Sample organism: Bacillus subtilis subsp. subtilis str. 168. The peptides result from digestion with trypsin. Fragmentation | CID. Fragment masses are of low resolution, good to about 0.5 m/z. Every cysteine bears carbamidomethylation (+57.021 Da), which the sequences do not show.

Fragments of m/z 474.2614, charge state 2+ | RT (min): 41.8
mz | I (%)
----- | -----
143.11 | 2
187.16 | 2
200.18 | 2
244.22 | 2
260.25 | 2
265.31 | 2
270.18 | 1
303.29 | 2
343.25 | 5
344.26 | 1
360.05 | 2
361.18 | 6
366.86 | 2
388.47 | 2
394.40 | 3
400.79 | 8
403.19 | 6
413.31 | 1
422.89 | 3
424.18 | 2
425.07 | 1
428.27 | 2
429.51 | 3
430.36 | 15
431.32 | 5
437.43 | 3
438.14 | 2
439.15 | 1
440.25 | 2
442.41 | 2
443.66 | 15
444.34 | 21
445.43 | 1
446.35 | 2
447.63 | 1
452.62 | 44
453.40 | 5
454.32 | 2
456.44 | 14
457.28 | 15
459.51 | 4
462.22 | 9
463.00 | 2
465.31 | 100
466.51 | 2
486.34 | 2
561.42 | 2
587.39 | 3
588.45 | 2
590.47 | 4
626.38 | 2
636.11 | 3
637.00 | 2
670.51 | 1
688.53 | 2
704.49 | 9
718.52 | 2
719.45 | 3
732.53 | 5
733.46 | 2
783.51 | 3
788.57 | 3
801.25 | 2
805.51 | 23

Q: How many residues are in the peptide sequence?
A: 8 residues.

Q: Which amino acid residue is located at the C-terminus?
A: Lysine, written K.

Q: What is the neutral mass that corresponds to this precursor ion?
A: From (m/z − 1.00728) × 2 we get 946.508 Da.

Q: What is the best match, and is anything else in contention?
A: [Carbamyl]-VTNQTTLK
How sure: 85%
Alternatives: none close

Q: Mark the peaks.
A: {"465.31": "prec-H2O++", "805.51": "y7", "444.34": "y4-H2O", "462.22": "y4", "704.49": "y6", "361.18": "y3", "343.25": "y3-H2O", "590.47": "y5", "587.39": "b5", "783.51": "b7-H2O", "788.57": "y7-NH3", "244.22": "b2", "143.11": "b1", "588.45": "b5 13C"}

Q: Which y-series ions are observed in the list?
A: y3, y4, y5, y6 and y7.

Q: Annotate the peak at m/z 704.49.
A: m/z 704.49 is y6: the last 6 residues (NQTTLK), charge 1+.

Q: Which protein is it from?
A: UPF0111 protein YkaA (ykaA, O34454), residues 32 to 39.